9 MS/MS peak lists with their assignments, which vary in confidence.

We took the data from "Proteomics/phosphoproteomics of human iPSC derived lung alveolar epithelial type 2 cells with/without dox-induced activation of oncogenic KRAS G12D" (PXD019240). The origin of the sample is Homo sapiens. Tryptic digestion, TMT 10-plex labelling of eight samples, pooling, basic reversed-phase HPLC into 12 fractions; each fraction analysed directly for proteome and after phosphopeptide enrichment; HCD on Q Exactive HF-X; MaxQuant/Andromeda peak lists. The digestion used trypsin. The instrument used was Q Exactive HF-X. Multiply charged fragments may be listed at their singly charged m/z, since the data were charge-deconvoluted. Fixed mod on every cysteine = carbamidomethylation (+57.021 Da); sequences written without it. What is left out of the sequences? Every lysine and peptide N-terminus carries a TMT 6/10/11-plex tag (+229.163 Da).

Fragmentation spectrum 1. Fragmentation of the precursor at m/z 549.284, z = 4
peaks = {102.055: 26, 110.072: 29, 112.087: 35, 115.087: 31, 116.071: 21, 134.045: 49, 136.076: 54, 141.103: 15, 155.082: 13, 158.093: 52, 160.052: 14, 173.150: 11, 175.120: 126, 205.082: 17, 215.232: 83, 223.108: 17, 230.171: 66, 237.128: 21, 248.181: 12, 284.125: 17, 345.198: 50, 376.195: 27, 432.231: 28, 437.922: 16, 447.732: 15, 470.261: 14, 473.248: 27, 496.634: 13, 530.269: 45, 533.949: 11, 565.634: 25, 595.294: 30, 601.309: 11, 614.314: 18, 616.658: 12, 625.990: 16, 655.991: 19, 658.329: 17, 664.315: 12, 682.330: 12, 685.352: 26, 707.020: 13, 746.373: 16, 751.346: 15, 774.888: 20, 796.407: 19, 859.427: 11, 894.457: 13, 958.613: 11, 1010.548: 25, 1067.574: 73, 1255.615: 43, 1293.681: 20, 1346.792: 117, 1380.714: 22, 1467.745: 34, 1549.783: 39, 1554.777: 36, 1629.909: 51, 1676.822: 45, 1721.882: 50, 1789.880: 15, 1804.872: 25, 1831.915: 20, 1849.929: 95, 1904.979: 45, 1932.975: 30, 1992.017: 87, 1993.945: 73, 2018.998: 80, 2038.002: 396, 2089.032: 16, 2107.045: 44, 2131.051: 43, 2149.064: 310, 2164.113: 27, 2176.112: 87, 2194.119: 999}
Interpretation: not identified
Observed mass: 2193.107 Da

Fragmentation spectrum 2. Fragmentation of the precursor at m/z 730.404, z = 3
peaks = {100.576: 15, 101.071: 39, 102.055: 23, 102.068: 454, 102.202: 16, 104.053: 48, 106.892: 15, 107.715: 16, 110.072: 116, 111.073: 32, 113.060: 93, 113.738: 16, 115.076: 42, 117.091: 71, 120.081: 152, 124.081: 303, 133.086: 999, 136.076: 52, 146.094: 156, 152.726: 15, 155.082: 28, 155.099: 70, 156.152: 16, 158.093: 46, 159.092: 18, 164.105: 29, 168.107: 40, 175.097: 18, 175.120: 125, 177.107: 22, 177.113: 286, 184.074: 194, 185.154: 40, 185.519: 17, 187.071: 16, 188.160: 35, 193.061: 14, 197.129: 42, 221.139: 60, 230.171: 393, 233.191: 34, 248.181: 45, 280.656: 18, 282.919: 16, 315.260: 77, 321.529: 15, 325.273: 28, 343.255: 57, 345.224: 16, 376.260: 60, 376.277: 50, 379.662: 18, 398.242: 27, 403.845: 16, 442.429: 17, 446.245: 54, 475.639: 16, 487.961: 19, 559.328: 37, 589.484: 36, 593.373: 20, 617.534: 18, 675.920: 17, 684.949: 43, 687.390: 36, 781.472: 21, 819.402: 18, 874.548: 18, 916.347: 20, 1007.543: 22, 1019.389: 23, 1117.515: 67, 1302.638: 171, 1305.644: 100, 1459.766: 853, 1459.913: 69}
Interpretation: unknown
Observed mass: 2188.190 Da

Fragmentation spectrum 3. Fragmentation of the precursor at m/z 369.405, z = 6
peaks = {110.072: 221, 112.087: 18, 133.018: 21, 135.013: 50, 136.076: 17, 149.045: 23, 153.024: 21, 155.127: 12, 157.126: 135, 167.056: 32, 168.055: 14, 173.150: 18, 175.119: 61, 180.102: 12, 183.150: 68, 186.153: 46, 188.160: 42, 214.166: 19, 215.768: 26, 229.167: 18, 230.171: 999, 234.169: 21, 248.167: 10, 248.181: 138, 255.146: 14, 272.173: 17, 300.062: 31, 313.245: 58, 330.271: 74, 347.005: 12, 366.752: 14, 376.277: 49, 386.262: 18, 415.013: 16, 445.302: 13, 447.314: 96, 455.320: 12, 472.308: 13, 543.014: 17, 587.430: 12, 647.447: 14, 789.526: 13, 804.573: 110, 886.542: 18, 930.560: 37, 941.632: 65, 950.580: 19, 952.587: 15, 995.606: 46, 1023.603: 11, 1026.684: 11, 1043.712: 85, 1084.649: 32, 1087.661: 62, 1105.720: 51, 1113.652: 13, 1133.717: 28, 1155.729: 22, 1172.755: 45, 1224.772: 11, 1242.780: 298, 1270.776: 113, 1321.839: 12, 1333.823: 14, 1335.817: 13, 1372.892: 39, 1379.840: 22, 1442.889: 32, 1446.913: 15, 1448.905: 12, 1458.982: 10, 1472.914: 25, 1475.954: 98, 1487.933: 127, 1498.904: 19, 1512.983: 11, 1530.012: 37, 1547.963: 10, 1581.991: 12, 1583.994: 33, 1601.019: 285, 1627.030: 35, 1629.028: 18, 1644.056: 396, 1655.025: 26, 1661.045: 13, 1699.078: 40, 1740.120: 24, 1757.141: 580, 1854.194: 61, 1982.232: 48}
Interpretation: no confident match
Observed mass: 2210.386 Da

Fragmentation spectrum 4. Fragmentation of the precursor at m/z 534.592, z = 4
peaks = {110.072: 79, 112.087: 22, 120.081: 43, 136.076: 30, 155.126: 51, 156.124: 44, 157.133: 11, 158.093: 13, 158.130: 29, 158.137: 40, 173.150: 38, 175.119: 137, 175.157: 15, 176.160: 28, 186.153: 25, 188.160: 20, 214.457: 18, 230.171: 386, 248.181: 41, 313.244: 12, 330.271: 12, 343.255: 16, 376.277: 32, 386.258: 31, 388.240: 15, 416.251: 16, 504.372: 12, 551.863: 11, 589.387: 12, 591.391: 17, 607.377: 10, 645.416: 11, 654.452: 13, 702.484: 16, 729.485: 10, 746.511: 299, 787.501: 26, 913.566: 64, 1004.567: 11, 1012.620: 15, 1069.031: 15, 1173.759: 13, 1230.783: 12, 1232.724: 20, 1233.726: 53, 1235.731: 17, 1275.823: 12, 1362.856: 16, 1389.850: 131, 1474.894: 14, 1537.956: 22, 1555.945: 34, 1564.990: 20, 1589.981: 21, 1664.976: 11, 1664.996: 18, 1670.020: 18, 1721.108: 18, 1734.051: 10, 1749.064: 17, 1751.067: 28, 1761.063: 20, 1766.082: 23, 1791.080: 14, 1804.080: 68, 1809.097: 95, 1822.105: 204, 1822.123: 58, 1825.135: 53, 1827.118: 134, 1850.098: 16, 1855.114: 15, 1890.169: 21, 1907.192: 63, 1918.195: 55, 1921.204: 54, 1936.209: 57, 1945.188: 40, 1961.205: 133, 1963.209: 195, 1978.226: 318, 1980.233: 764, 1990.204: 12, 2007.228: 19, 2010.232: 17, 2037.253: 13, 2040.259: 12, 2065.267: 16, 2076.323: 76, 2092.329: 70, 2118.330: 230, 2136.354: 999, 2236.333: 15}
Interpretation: no peptide assigned
Observed mass: 2134.339 Da

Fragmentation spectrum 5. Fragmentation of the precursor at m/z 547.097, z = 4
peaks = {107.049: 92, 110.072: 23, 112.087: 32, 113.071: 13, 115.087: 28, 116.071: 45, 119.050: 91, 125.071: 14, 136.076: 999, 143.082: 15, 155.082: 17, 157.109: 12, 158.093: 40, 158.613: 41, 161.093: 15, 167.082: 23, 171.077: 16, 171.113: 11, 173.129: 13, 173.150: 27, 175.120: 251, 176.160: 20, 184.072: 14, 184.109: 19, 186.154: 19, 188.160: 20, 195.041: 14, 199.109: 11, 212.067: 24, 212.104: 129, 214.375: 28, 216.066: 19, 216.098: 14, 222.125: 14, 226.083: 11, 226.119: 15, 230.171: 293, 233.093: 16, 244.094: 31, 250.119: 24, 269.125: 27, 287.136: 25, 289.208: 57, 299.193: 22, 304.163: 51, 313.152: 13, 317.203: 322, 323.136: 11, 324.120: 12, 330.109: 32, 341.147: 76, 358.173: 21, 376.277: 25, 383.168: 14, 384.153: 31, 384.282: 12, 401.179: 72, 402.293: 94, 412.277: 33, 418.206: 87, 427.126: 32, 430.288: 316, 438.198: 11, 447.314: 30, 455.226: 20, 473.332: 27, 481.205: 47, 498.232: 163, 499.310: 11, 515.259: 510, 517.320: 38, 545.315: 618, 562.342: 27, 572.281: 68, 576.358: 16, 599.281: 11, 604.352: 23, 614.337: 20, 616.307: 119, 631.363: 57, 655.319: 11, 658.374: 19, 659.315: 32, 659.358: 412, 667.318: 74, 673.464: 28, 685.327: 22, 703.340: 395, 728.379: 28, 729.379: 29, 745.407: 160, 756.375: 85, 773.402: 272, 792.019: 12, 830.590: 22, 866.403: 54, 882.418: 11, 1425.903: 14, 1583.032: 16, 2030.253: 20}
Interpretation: LKDLIQKLQNER
Chance of being right: 60%
Other possibilities: another sequence or form (prob. 40%)
Observed mass: 2184.359 Da
Peak annotations: 112.087: R-17 immonium, 157.109: y1-18, 158.093: y1-17, 175.120: y1, 230.171: tag ion, 287.136: y2-17, 304.163: y2, 401.179: y3-17, 418.206: y3, 659.358: y5

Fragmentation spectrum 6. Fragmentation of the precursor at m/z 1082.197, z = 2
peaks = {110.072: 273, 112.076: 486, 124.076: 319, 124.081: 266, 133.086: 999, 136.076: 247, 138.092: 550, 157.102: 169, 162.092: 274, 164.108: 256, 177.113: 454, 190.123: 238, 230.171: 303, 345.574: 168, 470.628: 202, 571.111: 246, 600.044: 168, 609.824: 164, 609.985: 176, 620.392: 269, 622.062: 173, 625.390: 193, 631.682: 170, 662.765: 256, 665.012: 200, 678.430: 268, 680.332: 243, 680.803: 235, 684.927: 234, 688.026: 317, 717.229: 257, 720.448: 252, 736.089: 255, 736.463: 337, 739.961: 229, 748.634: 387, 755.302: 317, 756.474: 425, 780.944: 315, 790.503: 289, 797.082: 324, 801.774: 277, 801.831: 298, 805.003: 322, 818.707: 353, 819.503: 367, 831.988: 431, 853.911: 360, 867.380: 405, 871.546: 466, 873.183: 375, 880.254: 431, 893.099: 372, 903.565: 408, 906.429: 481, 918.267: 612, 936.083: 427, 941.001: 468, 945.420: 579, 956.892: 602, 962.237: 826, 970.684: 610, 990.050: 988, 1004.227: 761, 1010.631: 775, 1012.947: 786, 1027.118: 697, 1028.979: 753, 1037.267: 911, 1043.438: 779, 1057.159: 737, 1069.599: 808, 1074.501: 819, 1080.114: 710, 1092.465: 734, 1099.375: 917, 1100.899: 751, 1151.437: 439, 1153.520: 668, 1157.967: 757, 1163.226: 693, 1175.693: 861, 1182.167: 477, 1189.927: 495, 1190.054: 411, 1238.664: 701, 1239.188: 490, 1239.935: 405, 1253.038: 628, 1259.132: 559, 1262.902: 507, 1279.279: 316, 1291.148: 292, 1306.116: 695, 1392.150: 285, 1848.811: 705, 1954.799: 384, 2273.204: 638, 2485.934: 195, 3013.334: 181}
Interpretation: no confident match
Observed mass: 2162.379 Da

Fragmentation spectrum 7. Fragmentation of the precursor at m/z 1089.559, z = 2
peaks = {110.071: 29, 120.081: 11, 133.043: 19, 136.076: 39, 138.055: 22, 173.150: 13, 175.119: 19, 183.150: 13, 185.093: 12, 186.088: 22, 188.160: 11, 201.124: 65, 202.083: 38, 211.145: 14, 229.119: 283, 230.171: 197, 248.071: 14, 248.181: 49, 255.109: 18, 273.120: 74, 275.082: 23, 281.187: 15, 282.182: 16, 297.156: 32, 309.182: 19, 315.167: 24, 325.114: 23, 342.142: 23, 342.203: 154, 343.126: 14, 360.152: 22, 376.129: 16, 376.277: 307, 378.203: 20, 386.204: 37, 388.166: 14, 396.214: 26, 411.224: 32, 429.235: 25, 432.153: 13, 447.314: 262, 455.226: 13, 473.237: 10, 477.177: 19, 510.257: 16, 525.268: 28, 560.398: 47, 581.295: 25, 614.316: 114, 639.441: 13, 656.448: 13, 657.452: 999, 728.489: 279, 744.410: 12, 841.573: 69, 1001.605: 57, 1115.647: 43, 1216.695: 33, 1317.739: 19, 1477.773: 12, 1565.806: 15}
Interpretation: none found
Observed mass: 2177.103 Da

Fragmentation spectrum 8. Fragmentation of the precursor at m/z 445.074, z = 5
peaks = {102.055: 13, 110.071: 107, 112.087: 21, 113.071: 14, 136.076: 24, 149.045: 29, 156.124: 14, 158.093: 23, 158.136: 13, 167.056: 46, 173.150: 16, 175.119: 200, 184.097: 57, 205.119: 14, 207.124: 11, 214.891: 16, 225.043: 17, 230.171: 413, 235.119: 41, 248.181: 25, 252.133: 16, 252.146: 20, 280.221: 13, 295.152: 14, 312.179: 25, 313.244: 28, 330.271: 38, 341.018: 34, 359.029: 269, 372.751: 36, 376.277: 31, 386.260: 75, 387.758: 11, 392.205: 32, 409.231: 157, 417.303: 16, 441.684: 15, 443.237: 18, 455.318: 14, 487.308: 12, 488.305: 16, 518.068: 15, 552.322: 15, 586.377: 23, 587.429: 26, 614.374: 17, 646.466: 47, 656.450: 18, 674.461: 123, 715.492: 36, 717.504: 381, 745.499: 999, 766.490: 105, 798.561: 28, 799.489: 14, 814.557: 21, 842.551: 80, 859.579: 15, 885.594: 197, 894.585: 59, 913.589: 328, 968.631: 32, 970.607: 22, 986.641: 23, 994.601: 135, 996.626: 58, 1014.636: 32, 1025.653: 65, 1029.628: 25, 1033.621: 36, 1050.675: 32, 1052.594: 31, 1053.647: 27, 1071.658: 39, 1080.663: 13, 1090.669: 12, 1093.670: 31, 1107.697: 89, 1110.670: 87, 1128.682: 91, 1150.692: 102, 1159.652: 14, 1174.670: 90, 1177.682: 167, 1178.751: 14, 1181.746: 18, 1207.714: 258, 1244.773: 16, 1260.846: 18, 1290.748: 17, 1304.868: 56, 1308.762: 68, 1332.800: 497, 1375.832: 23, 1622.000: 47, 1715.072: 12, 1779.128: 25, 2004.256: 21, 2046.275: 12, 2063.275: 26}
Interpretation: no reliable match
Observed mass: 2220.334 Da

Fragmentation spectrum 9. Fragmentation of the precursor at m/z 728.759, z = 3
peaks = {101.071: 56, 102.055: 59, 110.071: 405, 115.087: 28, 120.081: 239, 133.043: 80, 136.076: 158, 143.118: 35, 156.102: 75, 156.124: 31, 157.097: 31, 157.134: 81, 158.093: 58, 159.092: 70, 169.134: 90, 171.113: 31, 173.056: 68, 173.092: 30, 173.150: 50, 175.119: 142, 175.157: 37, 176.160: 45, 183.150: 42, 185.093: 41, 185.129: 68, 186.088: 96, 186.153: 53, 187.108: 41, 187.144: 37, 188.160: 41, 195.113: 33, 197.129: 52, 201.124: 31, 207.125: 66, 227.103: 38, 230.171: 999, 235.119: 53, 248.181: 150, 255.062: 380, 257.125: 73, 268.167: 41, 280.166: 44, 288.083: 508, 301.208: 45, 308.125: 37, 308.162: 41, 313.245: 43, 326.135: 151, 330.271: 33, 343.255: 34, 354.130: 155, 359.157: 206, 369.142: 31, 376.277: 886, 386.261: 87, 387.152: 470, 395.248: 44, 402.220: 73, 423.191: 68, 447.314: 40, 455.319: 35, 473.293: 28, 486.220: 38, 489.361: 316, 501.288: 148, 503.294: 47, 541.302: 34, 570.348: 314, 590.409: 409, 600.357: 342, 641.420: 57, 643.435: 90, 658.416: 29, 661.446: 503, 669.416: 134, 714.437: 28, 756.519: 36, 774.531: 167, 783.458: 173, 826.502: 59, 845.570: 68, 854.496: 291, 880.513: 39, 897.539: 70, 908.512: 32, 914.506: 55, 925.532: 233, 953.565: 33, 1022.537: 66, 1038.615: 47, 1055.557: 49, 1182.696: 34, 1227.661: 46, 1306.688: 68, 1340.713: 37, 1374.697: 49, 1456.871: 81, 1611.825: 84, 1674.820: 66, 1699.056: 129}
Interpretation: not identified
Observed mass: 2183.255 Da